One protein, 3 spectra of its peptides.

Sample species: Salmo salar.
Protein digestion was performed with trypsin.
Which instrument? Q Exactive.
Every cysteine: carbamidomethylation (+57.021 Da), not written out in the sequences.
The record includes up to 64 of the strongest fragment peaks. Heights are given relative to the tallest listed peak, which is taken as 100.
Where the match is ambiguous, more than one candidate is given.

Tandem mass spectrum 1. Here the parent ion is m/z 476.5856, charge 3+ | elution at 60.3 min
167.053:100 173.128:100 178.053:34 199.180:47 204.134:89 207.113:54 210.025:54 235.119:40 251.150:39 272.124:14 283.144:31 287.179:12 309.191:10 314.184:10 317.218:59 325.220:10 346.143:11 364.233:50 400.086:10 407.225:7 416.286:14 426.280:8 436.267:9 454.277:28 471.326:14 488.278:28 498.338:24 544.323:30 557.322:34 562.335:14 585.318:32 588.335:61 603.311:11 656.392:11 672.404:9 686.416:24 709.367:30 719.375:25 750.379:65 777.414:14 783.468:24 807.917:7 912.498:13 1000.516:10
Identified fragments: {"y2 +GK": 204.134, "y3 +L": 317.218, "y4 +V": 416.286, "y6 +GD": 588.335, "y7 +M": 719.375, "b3 +LLH": 364.233, "b5 +PT": 562.335, "b6 +M[Oxidation]": 709.367, "y10-CH4SO": 1000.516, "b5-H2O": 544.323, "a2": 199.180, "int(GDV)": 272.124, "int(PTM[Oxidation])": 346.143}
ID: LLHPTM[Oxidation]MGDVLGK [confident]

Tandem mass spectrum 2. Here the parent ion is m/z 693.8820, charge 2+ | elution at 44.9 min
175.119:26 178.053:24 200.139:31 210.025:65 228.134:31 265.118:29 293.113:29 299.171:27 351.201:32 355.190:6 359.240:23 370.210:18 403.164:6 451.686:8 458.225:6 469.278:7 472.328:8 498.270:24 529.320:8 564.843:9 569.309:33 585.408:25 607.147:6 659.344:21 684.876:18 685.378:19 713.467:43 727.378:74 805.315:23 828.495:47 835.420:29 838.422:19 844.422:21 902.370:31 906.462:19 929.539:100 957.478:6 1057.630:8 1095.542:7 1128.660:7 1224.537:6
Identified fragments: {"y1 +R": 175.119, "y3 +LA": 359.240, "y4 +I": 472.328, "y5 +L": 585.408, "y6 +Q": 713.467, "y7 +D": 828.495, "y8 +T": 929.539, "y9 +K": 1057.630, "y9++": 529.320, "y10 +A": 1128.660, "y10++": 564.843, "b4": 458.225, "precursor-H2O++": 684.876, "precursor-NH3++": 685.378}
ID: EEAKTDQLILAR [confident]

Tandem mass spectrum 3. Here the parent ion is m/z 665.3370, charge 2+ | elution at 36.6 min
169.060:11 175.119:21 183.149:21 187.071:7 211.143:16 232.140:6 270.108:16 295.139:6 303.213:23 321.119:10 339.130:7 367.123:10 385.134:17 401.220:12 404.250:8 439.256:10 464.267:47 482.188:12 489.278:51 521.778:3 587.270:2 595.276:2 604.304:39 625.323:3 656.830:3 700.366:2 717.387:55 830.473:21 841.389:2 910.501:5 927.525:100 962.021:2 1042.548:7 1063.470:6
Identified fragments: {"y1 +R": 175.119, "y2 +K": 303.213, "y4 +GE": 489.278, "y5 +D": 604.304, "y6 +L": 717.387, "y7 +L": 830.473, "y8 +P": 927.525, "y8++": 464.267, "y9 +D": 1042.548, "y9++": 521.778, "b2 +EG": 187.071, "b8": 841.389, "y6-NH3": 700.366, "y8-NH3": 910.501, "b2-H2O": 169.060, "b3-H2O": 270.108, "b4-H2O": 385.134, "b5-H2O": 482.188, "b6-H2O": 595.276, "int(PL-CO)": 183.149, "int(PL)": 211.143, "int(DPLL)": 439.256}
ID: EGTDPLLDGEKR [confident]

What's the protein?
Complement C3 isoform X1 (LOC106564830, A0A1S3L7F1).